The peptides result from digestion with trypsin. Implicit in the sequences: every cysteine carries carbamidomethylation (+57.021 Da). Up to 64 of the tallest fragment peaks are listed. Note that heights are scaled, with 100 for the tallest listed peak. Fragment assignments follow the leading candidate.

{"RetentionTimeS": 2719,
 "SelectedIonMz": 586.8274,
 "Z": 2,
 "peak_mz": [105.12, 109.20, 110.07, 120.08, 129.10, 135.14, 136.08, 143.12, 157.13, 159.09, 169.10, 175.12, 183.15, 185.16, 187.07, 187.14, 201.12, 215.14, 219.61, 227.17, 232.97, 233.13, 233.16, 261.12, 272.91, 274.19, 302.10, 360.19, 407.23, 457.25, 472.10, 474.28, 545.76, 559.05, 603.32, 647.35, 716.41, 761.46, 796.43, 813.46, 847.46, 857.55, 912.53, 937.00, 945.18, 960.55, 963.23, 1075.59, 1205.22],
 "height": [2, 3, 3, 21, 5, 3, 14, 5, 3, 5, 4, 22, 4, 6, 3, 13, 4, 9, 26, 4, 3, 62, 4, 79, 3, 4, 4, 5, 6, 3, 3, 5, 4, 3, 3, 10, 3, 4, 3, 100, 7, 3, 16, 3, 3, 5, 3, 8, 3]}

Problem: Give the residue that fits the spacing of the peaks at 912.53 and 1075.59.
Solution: The gap comes to 163.06. The residue that fits is tyrosine (Y), residue mass 163.06.

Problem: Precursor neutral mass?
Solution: The calculation (m/z − 1.00728) × 2 returns 1171.640 Da.

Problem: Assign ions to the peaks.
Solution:
136.08,Y immonium
159.09,W immonium
175.12,y(1)
233.13,a(2)
261.12,b(2)
360.19,b(3)
407.23,y(6)^2
474.28,y(3)
603.32,y(4)
716.41,y(5)
796.43,y(6)-NH3
813.46,y(6)
912.53,y(7)
1075.59,y(8)

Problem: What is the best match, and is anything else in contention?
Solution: PYVPIEWLR
Match probability: 0.99

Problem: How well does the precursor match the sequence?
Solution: Theory gives m/z 586.8268; the error is then +1.1 ppm.

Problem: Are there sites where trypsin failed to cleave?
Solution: No missed sites.

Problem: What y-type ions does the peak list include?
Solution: y1, y3, y4, y5, y6, y7 and y8.